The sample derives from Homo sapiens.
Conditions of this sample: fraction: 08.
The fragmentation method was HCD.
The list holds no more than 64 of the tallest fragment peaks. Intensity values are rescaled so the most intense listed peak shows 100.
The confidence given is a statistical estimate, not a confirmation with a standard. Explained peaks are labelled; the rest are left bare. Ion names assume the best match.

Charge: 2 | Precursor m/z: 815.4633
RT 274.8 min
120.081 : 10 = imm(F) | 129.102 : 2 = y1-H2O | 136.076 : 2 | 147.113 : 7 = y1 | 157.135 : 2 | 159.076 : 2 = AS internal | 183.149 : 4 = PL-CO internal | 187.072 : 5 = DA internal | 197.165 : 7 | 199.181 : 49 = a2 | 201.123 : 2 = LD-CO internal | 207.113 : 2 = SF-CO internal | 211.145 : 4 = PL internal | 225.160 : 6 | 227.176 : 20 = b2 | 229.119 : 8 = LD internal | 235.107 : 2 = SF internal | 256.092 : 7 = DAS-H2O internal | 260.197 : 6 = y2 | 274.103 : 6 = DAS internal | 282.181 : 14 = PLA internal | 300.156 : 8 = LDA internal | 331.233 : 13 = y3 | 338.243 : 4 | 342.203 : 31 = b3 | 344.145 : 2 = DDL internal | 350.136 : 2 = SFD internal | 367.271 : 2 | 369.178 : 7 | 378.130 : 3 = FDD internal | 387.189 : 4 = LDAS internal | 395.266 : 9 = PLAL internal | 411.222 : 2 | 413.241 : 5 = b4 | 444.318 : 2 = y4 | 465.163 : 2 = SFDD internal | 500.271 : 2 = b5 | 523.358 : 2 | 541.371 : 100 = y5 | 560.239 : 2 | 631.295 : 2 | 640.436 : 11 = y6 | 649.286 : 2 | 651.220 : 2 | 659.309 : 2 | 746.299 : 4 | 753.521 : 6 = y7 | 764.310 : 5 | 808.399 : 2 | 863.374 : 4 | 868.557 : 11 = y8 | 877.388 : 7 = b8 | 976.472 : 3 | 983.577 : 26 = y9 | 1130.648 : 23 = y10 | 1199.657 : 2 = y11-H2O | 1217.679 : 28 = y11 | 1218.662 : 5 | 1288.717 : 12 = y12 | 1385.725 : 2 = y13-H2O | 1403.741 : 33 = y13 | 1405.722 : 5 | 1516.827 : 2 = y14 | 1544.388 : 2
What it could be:
  ILDASFDDLVPLALK: very strong, 99%
Calculated monoisotopic mass: 1628.9025 Da; Explained intensity: 87%; Backbone bonds with an ion: 14 of 14; Protein: Phosphatidylserine lipase ABHD16A (ABHD16A, O95870); Taxon: Homo sapiens; Order not shown by the fragments: none